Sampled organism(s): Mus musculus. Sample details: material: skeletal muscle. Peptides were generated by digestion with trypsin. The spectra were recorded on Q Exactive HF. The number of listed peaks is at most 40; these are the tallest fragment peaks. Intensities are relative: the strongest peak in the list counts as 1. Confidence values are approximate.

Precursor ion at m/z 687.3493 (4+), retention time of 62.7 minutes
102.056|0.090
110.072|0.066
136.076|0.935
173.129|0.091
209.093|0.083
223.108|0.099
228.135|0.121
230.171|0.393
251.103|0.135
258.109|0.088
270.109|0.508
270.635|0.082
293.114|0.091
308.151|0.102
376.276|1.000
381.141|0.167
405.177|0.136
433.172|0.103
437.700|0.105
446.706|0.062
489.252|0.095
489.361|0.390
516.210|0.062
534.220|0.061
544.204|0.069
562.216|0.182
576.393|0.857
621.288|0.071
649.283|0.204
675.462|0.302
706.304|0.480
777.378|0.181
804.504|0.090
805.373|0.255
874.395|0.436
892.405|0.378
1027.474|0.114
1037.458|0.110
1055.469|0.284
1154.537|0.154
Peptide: [TMT6plex]-DGSC[Carbamidomethyl]GVSYVVQEPGDYEVSIK[TMT6plex] 0.99
Formula: C114[13C]8H190N26[15N]2O41S
Error: +3.9 ppm
Intensity explained: 88%
Source protein: Filamin-C (Flnc, Q8VHX6)
Organism: Mus musculus
Stretches of unproven order: D1-S3, V10-Y16
Peak identities:
376.276: y1
136.076: immonium Y
576.393: y3
270.109: int. PGD
706.304: b5
874.395: b7-H2O
230.171: intact tag
489.361: y2
892.405: b7
675.462: y4
1055.469: b8
805.373: b6
649.283: b4
562.216: int. PGDYE
777.378: a6
1154.537: b9
251.103: int. SY
228.135: int. VQ
1027.474: a8
1037.458: b8-H2O
433.172: int. PGDY
223.108: int. SY-CO
489.252: b3
293.114: int. YE
102.056: immonium E
804.504: y5
258.109: int. QE
621.288: a4